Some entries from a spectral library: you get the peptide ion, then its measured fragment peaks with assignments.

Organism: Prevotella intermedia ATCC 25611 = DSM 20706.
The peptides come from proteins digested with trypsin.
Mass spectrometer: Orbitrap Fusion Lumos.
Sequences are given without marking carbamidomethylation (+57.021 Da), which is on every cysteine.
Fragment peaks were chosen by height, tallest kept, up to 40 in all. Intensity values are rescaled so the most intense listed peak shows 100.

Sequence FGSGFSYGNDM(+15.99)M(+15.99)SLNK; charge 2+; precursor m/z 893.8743
120.080 <100> immonium F
129.102 <26> y1-18
136.076 <12> immonium Y
147.113 <20> y1
177.102 <14> a2
205.097 <35> b2
223.107 <11>
226.118 <12>
235.108 <12> int(FS)
244.130 <13> y2-17
247.108 <12>
261.156 <41> y2
274.119 <15> b3-18
292.130 <28> b3
303.146 <15>
307.144 <14>
321.156 <27> a4
331.140 <15> b4-18
349.151 <25> b4
361.151 <9>
373.150 <12>
374.238 <11> y3
394.176 <11>
450.214 <16>
461.272 <21> y4
468.224 <28>
544.310 <11> y5-64
581.294 <9>
691.346 <16> y6-64
755.341 <9> y6
913.441 <24>
977.437 <45> y9-64
1041.438 <36> y9
1076.502 <22>
1140.500 <23> y10-64
1163.534 <23>
1204.495 <15> y10
1227.531 <33> y11-64
1247.590 <8>
1291.529 <18> y11
Certainty: 99%